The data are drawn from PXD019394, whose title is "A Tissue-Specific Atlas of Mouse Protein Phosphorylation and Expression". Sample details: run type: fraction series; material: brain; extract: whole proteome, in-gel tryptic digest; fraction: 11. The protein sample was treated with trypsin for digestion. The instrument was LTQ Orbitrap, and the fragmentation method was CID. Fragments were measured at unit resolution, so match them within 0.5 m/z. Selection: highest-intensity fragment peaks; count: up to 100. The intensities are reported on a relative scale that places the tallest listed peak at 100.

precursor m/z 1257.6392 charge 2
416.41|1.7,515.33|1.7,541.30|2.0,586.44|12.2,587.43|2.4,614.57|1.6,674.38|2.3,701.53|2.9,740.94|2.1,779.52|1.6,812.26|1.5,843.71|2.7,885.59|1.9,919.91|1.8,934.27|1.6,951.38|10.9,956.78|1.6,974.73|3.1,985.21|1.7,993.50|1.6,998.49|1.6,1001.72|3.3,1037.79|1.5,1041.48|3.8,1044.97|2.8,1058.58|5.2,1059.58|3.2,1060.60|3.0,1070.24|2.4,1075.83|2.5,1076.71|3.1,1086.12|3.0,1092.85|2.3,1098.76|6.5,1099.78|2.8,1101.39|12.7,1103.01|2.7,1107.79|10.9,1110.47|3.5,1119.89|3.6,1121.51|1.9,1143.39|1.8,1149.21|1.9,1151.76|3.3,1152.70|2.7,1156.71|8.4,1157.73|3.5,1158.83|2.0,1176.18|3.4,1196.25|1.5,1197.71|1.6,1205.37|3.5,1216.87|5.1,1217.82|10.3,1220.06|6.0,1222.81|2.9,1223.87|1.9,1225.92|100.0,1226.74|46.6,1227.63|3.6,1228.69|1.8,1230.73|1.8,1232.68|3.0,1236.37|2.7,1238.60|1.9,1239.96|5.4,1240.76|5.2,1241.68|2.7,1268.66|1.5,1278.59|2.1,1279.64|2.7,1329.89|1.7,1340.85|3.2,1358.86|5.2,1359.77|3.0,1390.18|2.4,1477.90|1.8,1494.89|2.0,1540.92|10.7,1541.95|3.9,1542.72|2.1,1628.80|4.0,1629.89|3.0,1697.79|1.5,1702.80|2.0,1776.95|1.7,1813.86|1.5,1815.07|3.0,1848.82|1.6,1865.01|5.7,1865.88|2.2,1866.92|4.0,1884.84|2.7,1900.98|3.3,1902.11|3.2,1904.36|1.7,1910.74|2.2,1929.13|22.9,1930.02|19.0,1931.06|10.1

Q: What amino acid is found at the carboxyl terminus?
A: Lysine (K).

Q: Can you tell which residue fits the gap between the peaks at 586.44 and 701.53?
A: The gap comes to 115.09. The residue that fits is aspartate (D), residue mass 115.03.

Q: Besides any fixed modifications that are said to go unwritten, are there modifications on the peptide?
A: Yes. Present: oxidation on M8.

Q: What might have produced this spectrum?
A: VLTPTQVM(ox)NRPSSISWDGLDPGK, 0.99

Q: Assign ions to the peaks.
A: y6 586.44, y6+i 587.43, y7 701.53, y9 974.73, y20(2+) 1101.39, b20(2+) 1107.79, y21(2+) 1151.76, b10 1156.71, a11 1225.92, y13 1358.86, y13+i 1359.77, b14 1540.92, b14+i 1541.95, y15 1628.80, y15+i 1629.89, b17 1929.13, b17+i 1930.02

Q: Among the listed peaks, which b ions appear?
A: b10, b14, b17 and b20.

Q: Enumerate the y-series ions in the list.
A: y6, y7, y9, y13, y15, y20 and y21.

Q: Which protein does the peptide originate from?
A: Phosphatidylethanolamine-binding protein 1 (Pebp1, P70296), residues 40 to 62.

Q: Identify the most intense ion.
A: m/z 1225.92 represents a11, namely the first 11 residues (VLTPTQVMNRP), charge 1+, minus CO.